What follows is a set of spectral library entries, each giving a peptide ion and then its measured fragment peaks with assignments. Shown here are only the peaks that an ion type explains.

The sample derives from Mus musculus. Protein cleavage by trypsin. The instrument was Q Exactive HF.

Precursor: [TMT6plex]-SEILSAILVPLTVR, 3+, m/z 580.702
158.0928 7 y1-NH3
169.1340 5 internal-VP-CO
173.1288 11 internal-LS-CO
175.1194 29 y1
183.1131 7 internal-LS-H2O
183.1496 17 internal-PL-CO
197.1291 4 internal-VP
199.1811 6 internal-IL-CO
201.1234 9 internal-LS
211.1446 17 internal-PL
227.1759 4 internal-IL
230.1707 28 intact tag
257.1613 6 y2-NH3
274.1879 4 y2
293.1900 8 y5(2+)
294.1813 10 internal-PLT-H2O
312.1919 16 internal-PLT
317.2028 5 b1
358.2087 6 y3-NH3
375.2356 15 y3
411.2621 4 internal-VPLT
418.2499 7 a2
446.2458 50 b2
488.3209 13 y4
531.3358 10 a3
559.3304 66 b3
567.3615 4 y5-H2O
568.3463 13 y5-NH3
585.3734 100 y5
644.4202 4 a4
672.4147 35 b4
684.4425 31 y6
731.4503 5 a5
741.4368 59 b5-H2O
759.4471 47 b5
797.5259 33 y7
802.4882 10 a6
812.4736 32 b6-H2O
830.4847 60 b6
910.6103 8 y8
943.5692 19 b7
Confidence in the match: 99%

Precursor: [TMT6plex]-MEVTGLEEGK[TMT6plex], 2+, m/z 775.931
201.1235 1 internal-VT
230.1704 100 intact tag
333.2161 15 a1
361.2110 18 b1
376.2759 14 y1
433.2979 24 y2
462.2587 16 a2
490.2539 52 b2
544.3307 3 y3-H2O
561.3268 10 a3
562.3408 15 y3
589.3223 18 b3
662.3752 2 a4
672.3587 1 b4-H2O
673.3727 3 y4-H2O
690.3679 11 b4
691.3814 12 y4
729.3785 2 b5-H2O
747.3920 19 b5
766.9260 1 p-H2O(2+)
804.4683 4 y5
832.4814 5 a6
860.4750 11 b6
861.4861 13 y6
944.5268 1 y7-H2O
961.5218 3 a7
962.5364 15 y7
989.5179 8 b7
1061.6078 5 y8
1118.5631 5 b8
1172.6351 1 y9-H2O
1190.6461 3 y9
Confidence in the match: 99%

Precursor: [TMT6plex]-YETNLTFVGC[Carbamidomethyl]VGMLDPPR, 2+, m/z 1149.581
112.0875 4 Imm-R-NH3
120.0811 5 Imm-F
157.1087 2 y1-H2O
158.0926 5 y1-NH3
175.1191 53 y1
195.1130 3 internal-PP
230.1704 32 intact tag
254.1618 2 y2-H2O
255.1454 11 y2-NH3
272.1721 6 y2
351.2142 12 y3-H2O
352.1975 13 y3-NH3
365.2387 7 a1
369.2248 100 y3
393.2339 10 b1
494.2818 6 a2
522.2769 14 b2
595.3291 2 a3
605.3142 1 b3-H2O
623.3248 6 b3
709.3722 4 a4
719.3539 2 b4-H2O
737.3680 16 b4
822.4580 5 a5
850.4517 8 b5
923.5065 2 a6
933.4885 6 b6-H2O
951.4999 8 b6
1070.5737 2 a7
1080.5574 3 b7-H2O
1098.5697 4 b7
1197.6383 2 b8
Confidence in the match: 99%

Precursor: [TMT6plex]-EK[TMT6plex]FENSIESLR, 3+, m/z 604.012
102.0556 10 Imm-E
112.0874 9 Imm-R-NH3
120.0811 23 Imm-F
158.0926 20 y1-NH3
175.1192 58 y1
230.1705 100 intact tag
331.2183 9 a1
358.7390 9 b2(2+)
359.2133 19 b1
375.2357 19 y3
496.7949 14 b4(2+)
504.2795 6 y4
553.8165 26 b5(2+)
588.3281 9 b6-H2O(2+)
597.3333 37 b6(2+)
653.8755 12 b7(2+)
704.3958 9 y6
718.3954 10 b8(2+)
818.4394 13 y7
1094.5494 7 y9
Confidence in the match: 99%